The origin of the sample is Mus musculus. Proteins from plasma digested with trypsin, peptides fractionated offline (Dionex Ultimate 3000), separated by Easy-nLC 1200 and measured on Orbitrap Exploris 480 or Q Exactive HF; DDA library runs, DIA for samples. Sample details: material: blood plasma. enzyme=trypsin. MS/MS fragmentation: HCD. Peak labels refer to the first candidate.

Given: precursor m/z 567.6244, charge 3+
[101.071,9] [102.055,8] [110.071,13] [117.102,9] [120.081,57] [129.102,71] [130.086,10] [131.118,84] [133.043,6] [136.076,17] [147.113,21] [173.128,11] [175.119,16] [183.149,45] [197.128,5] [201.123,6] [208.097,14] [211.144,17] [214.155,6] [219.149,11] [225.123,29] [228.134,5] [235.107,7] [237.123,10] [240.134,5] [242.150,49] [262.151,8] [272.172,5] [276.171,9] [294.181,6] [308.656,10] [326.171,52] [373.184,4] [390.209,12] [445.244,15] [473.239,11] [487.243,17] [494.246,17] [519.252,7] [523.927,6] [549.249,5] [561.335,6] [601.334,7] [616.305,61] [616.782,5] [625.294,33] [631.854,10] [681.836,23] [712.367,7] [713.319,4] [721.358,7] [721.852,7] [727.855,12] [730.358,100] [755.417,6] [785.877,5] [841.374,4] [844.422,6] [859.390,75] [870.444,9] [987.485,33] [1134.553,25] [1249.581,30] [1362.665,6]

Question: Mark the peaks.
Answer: 175.12 -> y1 +R; 262.15 -> y2 +S; 390.21 -> y3 +Q; 519.25 -> y4 +E; 616.31 -> y5 +P; 308.66 -> y5²⁺; 859.39 -> y7 +EN; 987.49 -> y8 +K; 494.25 -> y8²⁺; 1134.55 -> y9 +F; 1249.58 -> y10 +D; 625.29 -> y10²⁺; 1362.67 -> y11 +L; 681.84 -> y11²⁺; 487.24 -> y12³⁺ +P; 242.15 -> b2 +LQ; 373.18 -> y3-NH3; 713.32 -> y6-NH3; 841.37 -> y7-H2O; 616.78 -> y10-NH3²⁺; 721.36 -> y12-H2O²⁺; 721.85 -> y12-NH3²⁺; 785.88 -> y13-NH3²⁺; 225.12 -> b2-NH3; 214.16 -> a2; 183.15 -> int(PL-CO); 211.14 -> int(PL); 276.17 -> int(FK); 326.17 -> int(PLD); 473.24 -> int(PLDF); 601.33 -> int(PLDFK); 101.07 -> imm. Q; 102.06 -> imm. E; 120.08 -> imm. F

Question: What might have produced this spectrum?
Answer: LQPLDFKENPEQSR, probability 0.99